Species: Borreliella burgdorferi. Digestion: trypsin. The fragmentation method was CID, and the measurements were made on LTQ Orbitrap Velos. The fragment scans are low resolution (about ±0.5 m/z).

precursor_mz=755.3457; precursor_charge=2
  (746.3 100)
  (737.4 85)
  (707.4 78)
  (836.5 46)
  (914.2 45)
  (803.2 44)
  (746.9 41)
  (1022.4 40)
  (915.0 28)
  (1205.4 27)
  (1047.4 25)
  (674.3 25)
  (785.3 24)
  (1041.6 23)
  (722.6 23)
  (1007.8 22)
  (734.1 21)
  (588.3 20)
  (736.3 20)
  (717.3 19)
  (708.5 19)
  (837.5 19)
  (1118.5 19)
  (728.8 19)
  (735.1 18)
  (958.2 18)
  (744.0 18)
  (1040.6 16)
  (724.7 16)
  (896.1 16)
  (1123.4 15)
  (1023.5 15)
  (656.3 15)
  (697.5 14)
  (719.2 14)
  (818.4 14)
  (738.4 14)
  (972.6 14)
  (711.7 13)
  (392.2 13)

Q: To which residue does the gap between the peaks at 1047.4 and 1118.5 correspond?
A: The spacing of 71.1 matches alanine (A), whose residue mass is 71.0.

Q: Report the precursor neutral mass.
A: A neutral mass of 1508.677 Da follows from (m/z − 1.00728) × 2.

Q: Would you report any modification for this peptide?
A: No, none to report.

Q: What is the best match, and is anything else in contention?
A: AADETWEPFASGKT
Assignment confidence: 99%

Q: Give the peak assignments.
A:
ion	m/z
y(4)	392.2
b(6)-H2O	656.3
b(6)	674.3
y(7)	707.4
y(7) isotope	708.5
p-H2O++	746.3
b(7)-H2O	785.3
b(7)	803.2
y(8)-H2O	818.4
y(8)	836.5
y(8) isotope	837.5
y(9)	1022.4
y(9) isotope	1023.5
b(9)	1047.4
b(10)	1118.5
y(10)	1123.4
b(11)	1205.4

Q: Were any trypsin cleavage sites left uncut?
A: n = 1; after K13.